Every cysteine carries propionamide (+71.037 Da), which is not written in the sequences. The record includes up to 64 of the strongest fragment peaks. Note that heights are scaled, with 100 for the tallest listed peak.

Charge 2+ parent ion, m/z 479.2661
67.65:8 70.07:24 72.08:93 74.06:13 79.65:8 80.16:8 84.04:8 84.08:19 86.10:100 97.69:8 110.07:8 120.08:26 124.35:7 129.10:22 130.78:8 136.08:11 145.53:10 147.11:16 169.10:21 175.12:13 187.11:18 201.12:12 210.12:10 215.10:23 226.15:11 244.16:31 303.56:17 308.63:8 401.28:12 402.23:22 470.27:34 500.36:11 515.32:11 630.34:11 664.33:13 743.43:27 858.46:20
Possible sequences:
- VDLDISAPK, secure
Molecular formula: C42H72N10O15
Monoisotopic mass: 956.5179 Da
Precursor error: -0.2 ppm
Cleavages seen: 7 of 8
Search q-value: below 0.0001
Observed mass: 956.518 Da
Explained peaks: {"70.07": "P immonium", "72.08": "V immonium", "84.08": "K-NH3 immonium", "86.10": "L/I immonium", "129.10": "y1-H2O", "147.11": "y1", "169.10": "internal AP", "187.11": "a2", "201.12": "internal IS", "215.10": "b2", "226.15": "y2-H2O", "244.16": "y2", "402.23": "y4", "470.27": "parent-H2O++", "515.32": "y5", "630.34": "y6", "743.43": "y7", "858.46": "y8"}

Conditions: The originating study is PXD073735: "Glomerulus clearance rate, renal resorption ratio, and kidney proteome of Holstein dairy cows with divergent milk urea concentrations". Sample from Bos taurus. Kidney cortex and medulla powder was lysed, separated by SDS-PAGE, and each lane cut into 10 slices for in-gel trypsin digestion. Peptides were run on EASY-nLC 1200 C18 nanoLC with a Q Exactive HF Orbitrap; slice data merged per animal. Conditions of this sample: strain: German Holstein; material: kidney cortex and medulla; medium: total mixed ration, 15% crude protein. Digestion protease: trypsin. The spectra were recorded on Q Exactive HF.